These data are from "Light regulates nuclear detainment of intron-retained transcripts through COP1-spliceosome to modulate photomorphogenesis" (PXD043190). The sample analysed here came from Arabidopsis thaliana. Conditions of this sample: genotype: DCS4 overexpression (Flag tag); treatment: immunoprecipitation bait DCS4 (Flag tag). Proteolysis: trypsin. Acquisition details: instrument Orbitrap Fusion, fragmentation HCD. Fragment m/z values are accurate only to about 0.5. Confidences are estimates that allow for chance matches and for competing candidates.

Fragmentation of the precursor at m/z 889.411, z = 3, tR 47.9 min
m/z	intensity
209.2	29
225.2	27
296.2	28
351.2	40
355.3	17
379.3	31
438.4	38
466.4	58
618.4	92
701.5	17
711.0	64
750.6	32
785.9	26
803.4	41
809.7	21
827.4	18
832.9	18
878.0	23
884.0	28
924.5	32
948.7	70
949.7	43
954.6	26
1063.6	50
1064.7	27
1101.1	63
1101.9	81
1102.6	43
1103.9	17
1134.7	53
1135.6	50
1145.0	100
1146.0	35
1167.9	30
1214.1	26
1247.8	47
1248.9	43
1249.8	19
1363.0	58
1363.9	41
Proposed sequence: GIAHSPAWFEAHDLADSQDGASIDR (90%)
Elemental formula: C115H168N34O40 | Share of listed intensity explained: 47% | Bond coverage: 11 of 24
Assigned peaks: 379.3 b4; 466.4 b5; 618.4 y6; 701.5 b13-H2O++; 750.6 y14++; 785.9 y15++; 832.9 y23+++; 948.7 y9; 949.7 y9 iso1; 1063.6 y10; 1064.7 y10 iso1; 1101.1 y20++; 1134.7 y11; 1167.9 b11; 1247.8 y12; 1363.0 y13; 1363.9 y13 iso1